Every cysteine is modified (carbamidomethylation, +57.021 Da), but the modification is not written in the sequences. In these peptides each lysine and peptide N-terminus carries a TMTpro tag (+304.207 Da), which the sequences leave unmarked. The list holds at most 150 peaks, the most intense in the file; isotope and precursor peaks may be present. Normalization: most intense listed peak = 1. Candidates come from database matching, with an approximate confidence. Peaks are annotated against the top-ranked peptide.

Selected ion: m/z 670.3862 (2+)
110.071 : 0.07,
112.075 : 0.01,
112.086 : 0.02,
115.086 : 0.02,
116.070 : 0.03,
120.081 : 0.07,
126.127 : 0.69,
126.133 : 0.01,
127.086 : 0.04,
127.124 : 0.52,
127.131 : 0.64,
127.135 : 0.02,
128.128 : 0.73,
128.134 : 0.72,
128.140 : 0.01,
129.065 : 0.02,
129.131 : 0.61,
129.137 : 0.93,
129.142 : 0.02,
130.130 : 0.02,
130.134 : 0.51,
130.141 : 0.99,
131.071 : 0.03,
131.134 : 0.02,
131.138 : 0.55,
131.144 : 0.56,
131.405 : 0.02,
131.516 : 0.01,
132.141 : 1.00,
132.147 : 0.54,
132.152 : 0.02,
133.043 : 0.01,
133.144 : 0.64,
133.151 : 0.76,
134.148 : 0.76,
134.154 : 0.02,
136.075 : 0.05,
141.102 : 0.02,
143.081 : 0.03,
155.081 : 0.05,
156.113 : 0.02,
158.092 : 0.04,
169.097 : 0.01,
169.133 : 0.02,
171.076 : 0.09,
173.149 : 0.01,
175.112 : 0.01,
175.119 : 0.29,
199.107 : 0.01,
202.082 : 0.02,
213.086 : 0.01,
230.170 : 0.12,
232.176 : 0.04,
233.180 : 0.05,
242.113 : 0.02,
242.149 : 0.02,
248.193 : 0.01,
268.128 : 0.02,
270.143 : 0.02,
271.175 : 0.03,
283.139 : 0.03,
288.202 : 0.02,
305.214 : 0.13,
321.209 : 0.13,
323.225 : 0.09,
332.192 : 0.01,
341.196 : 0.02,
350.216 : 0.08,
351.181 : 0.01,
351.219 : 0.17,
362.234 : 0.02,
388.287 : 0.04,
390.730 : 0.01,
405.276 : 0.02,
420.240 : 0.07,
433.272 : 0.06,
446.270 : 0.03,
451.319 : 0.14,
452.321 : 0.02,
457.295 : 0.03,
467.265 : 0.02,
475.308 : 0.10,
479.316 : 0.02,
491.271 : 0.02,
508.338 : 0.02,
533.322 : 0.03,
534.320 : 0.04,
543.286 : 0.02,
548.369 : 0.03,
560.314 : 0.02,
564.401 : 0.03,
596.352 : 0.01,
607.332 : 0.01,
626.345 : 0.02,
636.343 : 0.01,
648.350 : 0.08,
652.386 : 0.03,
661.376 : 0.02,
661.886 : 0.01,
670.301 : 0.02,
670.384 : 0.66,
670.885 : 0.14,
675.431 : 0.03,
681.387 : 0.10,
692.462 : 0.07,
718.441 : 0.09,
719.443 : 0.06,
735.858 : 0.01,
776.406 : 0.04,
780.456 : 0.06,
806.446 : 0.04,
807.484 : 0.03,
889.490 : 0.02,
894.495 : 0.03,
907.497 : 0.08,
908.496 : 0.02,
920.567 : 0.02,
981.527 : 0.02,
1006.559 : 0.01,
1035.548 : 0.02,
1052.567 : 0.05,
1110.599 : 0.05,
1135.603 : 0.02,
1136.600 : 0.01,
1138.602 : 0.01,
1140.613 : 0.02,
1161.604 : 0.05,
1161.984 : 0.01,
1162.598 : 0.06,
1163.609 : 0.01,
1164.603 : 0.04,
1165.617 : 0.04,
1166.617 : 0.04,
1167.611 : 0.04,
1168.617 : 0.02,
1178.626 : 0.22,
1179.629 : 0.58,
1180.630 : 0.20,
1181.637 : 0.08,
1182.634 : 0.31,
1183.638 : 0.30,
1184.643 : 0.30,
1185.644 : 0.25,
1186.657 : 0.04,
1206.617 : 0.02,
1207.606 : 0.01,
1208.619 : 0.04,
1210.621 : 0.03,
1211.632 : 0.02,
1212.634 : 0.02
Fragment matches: y1+ at 175.119 | y2+ at 288.202 | y4+ at 446.270 | y5+ at 560.314 | y7+ at 806.446 | y8+ at 907.497 | b1+ at 433.272 | b2+ at 534.320 | b3+ at 681.387 | b4+ at 780.456 | b5+ at 894.495 | b6+ at 981.527 | b7+ at 1052.567 | y1-NH3+ at 158.092 | y2-NH3+ at 271.175 | y5-NH3+ at 543.286 | y8-H2O+ at 889.490 | b7-NH3+ at 1035.548 | a1+ at 405.276 | precursor-H2O++ at 661.376 | precursor++ at 670.384 | Imm-R-NH3 at 112.086 | Imm-F at 120.081 | tag ion at 305.214 | reporter at 126.127 | reporter at 126.133 | reporter at 127.124 | reporter at 127.131 | reporter at 127.135 | reporter at 128.128 | reporter at 128.134 | reporter at 128.140 | reporter at 129.131 | reporter at 129.137 | reporter at 129.142 | reporter at 130.130 | reporter at 130.134 | reporter at 130.141 | reporter at 131.134 | reporter at 131.138 | reporter at 131.144 | reporter at 132.141 | reporter at 132.147 | reporter at 132.152 | reporter at 133.144 | reporter at 133.151 | reporter at 134.148 | reporter at 134.154 | precursor++ M+1 at 670.885 | y8+ M+1 at 908.496
ID: QTFVNSAIR
Probability: 99%
Mods: only the fixed ones; Mass error: -0.1 ppm; Intensity explained: 71%; Cleavages seen: 8 of 8; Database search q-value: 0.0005; Source protein: Chitotriosidase-1 (CHIT1, Q13231)

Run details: Organism: Homo sapiens. Proteolysis was carried out with trypsin. Fragmentation was carried out by HCD, with Orbitrap Exploris 480 as the instrument.